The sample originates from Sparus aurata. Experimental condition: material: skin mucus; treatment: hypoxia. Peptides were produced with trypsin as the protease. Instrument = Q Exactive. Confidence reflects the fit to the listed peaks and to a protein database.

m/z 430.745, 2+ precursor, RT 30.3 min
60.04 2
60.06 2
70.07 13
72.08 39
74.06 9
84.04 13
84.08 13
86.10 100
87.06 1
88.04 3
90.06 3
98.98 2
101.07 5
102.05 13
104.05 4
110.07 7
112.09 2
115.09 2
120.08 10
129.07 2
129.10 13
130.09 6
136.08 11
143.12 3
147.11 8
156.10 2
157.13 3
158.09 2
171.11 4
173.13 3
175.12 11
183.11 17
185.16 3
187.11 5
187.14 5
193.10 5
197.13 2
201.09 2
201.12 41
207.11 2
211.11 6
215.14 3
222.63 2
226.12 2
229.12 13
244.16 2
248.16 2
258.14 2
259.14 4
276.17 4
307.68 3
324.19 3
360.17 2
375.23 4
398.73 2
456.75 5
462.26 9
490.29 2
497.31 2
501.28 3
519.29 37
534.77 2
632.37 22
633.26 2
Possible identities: {"EVLGSVTR": "98%"}
Mods: none
Calculated mass: 859.4763 Da
Explained intensity: 66%
Bonds covered: 6 of 7
Observed mass: 859.475 Da
Residues whose order the peaks leave open: E1-V2
Fragment ions:
60.04 2 immonium S
60.06 2 unknown
70.07 13 unknown
72.08 39 immonium V
74.06 9 immonium T
84.04 13 immonium E-H2O
84.08 13 unknown
86.10 100 immonium L/I
87.06 1 unknown
88.04 3 unknown
90.06 3 unknown
98.98 2 unknown
101.07 5 unknown
102.05 13 a1
104.05 4 unknown
110.07 7 unknown
112.09 2 immonium R-NH3
115.09 2 unknown
120.08 10 unknown
129.07 2 unknown
129.10 13 unknown
130.09 6 unknown
136.08 11 unknown
143.12 3 internal LG-CO
147.11 8 unknown
156.10 2 unknown
157.13 3 unknown
158.09 2 y1-NH3
171.11 4 internal LG
173.13 3 unknown
175.12 11 y1
183.11 17 unknown
185.16 3 unknown
187.11 5 internal SV
187.14 5 unknown
193.10 5 unknown
197.13 2 unknown
201.09 2 unknown
201.12 41 a2
207.11 2 unknown
211.11 6 b2-H2O
215.14 3 unknown
222.63 2 y4-H2O(2+)
226.12 2 unknown
229.12 13 b2
244.16 2 unknown
248.16 2 unknown
258.14 2 internal LGS
259.14 4 y2-NH3
276.17 4 y2
307.68 3 y6-H2O(2+)
324.19 3 b3-H2O
360.17 2 unknown
375.23 4 y3
398.73 2 unknown
456.75 5 unknown
462.26 9 y4
490.29 2 unknown
497.31 2 unknown
501.28 3 y5-H2O
519.29 37 y5
534.77 2 unknown
632.37 22 y6
633.26 2 unknown